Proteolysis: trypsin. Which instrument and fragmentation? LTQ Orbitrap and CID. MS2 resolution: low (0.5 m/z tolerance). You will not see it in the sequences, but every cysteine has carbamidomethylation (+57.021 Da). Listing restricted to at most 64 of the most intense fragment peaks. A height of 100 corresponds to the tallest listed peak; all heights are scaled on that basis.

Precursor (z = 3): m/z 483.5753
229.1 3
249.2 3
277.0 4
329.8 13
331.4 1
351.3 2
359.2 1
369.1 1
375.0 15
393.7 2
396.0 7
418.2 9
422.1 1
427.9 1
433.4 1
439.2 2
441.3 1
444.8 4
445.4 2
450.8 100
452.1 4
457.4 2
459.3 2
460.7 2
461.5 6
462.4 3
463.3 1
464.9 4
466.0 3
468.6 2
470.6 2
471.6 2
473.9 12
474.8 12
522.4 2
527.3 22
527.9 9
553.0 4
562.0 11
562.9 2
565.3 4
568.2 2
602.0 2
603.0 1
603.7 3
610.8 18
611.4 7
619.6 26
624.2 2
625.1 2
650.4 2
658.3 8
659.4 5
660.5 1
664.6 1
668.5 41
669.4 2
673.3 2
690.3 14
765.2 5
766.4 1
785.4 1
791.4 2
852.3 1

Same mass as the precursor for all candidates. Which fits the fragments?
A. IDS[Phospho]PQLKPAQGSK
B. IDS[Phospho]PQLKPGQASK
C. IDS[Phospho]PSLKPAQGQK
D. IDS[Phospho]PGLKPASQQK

Option: D; peptide: IDS[Phospho]PGLKPASQQK. Count the b and y ions that match: 5 for A, 6 for B, 7 for C and 11 for D.

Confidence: confident, 99%
Fragment assignments:
b(2) 229.1
y(6)^2 329.8
y(11)-H3PO4^3 375.0
y(7)^2 393.7
b(8)^2 444.8
b(5)-H3PO4 452.1
b(10)-H3PO4^2 474.8
y(10)^2 527.3
y(11)-H3PO4^2 562.0
b(6)-H3PO4 565.3
y(11)^2 610.8
y(12)-H3PO4^2 619.6
y(6) 658.3
y(12)^2 668.5
b(7) 791.4